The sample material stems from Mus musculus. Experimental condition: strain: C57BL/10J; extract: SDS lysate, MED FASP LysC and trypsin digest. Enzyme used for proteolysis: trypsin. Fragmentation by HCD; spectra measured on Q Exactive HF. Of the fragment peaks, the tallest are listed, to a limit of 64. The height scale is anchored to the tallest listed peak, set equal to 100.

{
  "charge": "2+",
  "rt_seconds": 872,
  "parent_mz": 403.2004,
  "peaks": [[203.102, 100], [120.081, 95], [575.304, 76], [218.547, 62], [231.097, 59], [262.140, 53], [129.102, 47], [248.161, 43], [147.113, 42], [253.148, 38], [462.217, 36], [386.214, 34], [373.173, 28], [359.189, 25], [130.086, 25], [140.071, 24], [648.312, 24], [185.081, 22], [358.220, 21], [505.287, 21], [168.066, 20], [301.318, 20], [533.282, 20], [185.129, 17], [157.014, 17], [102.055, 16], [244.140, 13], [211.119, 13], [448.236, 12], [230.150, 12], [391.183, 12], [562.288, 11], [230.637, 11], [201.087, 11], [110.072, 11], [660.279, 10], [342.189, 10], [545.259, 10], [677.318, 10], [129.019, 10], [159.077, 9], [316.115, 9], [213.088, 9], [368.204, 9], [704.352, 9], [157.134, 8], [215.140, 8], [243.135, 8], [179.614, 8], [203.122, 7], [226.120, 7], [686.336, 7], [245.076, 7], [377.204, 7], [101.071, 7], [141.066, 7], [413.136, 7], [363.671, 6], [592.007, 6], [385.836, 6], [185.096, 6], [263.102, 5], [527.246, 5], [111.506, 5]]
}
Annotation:
y1	147.113
y2	262.140
y3	391.183
y4	462.217
y5	575.304
y6	704.352
b2	231.097
y1-H2O	129.102
y1-NH3	130.086
y3-H2O	373.173
y6-H2O	686.336
b2-H2O	213.088
a2	203.102
AED internal	316.115
Imm-E	102.055
Candidate: TELAEDK
Confidence: firm
Also possible: none found
Elemental formula: C33H56N8O15 | Precursor mass error: -0.3 ppm | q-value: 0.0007 | Source protein: Heat shock protein HSP 90-alpha (Hsp90aa1, P07901) | Position in protein: 426-432 | Organism: Mus musculus | Neutral mass: 804.386 Da